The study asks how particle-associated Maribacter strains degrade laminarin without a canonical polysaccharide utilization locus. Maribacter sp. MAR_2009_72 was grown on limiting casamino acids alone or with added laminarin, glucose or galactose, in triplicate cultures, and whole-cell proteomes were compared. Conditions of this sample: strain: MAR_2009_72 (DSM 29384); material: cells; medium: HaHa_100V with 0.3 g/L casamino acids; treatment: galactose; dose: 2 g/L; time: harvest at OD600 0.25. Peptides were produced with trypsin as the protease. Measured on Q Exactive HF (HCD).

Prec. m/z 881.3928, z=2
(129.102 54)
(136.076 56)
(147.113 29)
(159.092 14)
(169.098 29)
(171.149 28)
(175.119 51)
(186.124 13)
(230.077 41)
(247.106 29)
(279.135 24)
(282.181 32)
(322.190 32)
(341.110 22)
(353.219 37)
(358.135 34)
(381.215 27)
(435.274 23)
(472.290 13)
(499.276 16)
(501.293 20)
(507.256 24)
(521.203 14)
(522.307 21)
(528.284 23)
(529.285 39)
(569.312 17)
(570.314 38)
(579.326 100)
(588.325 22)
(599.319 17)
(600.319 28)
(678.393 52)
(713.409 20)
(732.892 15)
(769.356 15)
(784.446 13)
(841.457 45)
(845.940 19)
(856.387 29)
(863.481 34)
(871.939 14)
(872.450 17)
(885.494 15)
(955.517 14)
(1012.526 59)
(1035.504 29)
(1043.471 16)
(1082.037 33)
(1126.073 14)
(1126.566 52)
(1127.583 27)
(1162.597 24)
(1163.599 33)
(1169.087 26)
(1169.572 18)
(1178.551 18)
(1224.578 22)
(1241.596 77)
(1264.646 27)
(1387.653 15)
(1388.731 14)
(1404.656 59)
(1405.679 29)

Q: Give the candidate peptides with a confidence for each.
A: DNQYDNGNYVGSIFR (0.99)

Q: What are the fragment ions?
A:
| m/z | ion |
|---|---|
| 136.076 | immonium Y |
| 175.119 | y1 |
| 230.077 | b2 |
| 322.190 | y2 |
| 341.110 | b3-NH3 |
| 358.135 | b3 |
| 435.274 | y3 |
| 521.203 | b4 |
| 522.307 | y4 |
| 579.326 | y5 |
| 678.393 | y6 |
| 841.457 | y7 |
| 955.517 | y8 |
| 1012.526 | y9 |
| 1126.566 | y10 |
| 1224.578 | y11-NH3 |
| 1241.596 | y11 |
| 1387.653 | y12-NH3 |
| 1404.656 | y12 |

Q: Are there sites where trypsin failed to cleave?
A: No missed cleavages.

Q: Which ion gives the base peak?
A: The signal at m/z 579.326 corresponds to y5, namely the last 5 residues (GSIFR), charge 1+.

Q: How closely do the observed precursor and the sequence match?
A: Computed m/z 881.3950, giving -2.5 ppm error.

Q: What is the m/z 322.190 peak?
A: The peak at m/z 322.190 is assigned to y2, which represents the last 2 residues (FR), charge 1+.